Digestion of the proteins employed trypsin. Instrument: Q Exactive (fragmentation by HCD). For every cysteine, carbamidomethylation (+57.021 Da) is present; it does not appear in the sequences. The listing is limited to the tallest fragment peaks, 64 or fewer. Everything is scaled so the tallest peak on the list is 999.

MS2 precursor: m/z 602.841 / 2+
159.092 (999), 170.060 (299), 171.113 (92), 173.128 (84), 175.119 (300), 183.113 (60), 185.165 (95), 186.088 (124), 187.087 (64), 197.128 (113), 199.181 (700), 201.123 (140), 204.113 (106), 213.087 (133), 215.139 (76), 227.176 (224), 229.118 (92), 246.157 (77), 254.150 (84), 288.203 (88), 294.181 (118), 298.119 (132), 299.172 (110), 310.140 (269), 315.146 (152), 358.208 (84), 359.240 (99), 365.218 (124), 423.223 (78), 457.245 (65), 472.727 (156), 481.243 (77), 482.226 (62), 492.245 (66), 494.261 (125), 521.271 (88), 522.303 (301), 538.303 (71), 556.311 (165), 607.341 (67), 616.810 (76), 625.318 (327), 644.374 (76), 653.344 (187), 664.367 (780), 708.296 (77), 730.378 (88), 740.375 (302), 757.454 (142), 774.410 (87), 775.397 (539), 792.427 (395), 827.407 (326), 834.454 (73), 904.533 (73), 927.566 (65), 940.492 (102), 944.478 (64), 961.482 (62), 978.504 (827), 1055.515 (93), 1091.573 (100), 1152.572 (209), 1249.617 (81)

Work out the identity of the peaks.
159.092 -> imm W; 171.113 -> int(GI); 186.088 -> int(QG); 199.181 -> a2; 227.176 -> b2; 294.181 -> y2; 299.172 -> int(QGI); 315.146 -> int(WQ); 365.218 -> y3; 481.243 -> y8-NH3++; 494.261 -> y4; 607.341 -> y5; 664.367 -> y6; 774.410 -> y7-H2O; 775.397 -> y7-NH3; 792.427 -> y7; 961.482 -> y8-NH3; 978.504 -> y8

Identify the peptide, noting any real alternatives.
LLWQGIEAFK [99%]